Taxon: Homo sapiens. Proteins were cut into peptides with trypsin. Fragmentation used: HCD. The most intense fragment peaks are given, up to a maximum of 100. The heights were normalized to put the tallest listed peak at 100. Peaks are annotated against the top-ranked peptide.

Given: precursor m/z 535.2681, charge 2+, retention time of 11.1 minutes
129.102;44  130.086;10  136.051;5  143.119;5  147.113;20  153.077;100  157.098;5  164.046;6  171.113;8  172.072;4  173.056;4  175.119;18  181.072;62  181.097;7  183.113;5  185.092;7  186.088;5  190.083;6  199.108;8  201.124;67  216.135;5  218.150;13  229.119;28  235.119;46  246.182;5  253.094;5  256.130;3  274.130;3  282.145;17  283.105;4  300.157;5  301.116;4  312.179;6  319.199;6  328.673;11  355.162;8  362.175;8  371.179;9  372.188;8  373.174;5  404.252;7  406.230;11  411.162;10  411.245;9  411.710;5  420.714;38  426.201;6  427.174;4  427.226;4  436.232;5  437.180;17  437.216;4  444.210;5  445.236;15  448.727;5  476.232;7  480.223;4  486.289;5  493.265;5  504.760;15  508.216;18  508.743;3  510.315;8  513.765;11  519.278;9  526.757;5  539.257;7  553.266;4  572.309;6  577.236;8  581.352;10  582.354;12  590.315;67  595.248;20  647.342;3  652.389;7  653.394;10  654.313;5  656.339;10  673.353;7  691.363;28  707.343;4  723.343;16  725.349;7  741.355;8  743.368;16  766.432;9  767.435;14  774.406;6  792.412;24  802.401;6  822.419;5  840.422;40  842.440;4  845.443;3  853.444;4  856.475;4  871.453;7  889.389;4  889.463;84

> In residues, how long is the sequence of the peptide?
Peptide length = 10 residues.

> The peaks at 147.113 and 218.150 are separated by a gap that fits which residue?
Peak-to-peak difference 71.037; matches alanine (A), residue mass 71.037.

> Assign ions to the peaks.
147.11	y1 +K
218.15	y2 +A
319.20	y3 +T
406.23	y4 +S
493.27	y5 +S
590.32	y6 +P
691.36	y7 +T
792.41	y8 +T
889.46	y9 +P
445.24	y9++
181.07	b1 +[+43.0058]-H
480.22	b4 +PTT
129.10	y1-H2O
130.09	y1-NH3
201.12	y2-NH3
476.23	y5-NH3
572.31	y6-H2O
673.35	y7-H2O
774.41	y8-H2O
871.45	y9-H2O
436.23	y9-H2O++
153.08	a1
526.76	precursor-NH3++
157.10	int PS-CO
171.11	int PT-CO
181.10	int PT-H2O
185.09	int PS
199.11	int PT
282.15	int PTT-H2O
300.16	int PTT
373.17	int TPSS
444.21	int PSSTA

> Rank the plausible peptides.
1) [+43.0058]-HPTTPSSTAK (99%)

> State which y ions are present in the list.
y1, y2, y3, y4, y5, y6, y7, y8 and y9.

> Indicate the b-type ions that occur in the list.
b1 and b4.

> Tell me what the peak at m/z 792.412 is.
Peak m/z 792.412 -> y8: the last 8 residues (TTPSSTAK), charge 1+.

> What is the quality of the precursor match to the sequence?
Calculated m/z: 535.2673; error: +1.6 ppm.